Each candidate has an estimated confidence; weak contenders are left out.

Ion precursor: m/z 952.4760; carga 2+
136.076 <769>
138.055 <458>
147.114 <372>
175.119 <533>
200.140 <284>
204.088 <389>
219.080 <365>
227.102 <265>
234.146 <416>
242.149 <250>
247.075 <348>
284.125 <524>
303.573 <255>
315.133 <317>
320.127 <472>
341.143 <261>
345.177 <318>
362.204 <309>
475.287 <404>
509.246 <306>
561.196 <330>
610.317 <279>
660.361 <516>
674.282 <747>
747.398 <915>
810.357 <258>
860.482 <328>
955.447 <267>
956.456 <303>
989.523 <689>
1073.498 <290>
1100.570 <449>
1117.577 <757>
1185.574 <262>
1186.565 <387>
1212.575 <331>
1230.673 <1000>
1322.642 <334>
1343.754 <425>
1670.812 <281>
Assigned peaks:
y1 147.11
a2 219.08
y2 234.15
internal-QI 242.15
b2 247.08
internal-ADQ 315.13
y3-NH3 345.18
y3 362.20
y4 475.29
b5 561.20
y6 660.36
b6 674.28
y7 747.40
y8 860.48
y9 989.52
y10-NH3 1100.57
y10 1117.58
y11 1230.67
y12 1343.75
b15 1670.81
Likeliest peptide: N[+0.9840]MADQIIQEISGQIQSK (firm)
Elemental formula: C79H134N22O30S | Calculated monoisotopic mass: 1902.9357 Da | Intensity explained: 57% | Cleavages seen: 12 of 16 | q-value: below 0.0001 | Protein: Transketolase (TKT, Q6B855) | Species: Bos taurus | Measured neutral mass: 1902.937 Da

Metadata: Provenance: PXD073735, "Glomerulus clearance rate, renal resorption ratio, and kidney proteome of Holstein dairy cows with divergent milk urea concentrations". Biological source: Bos taurus. Sample details: strain: German Holstein; material: kidney cortex and medulla; medium: total mixed ration, 15% crude protein. The proteins were cleaved with trypsin. Spectra from Q Exactive HF.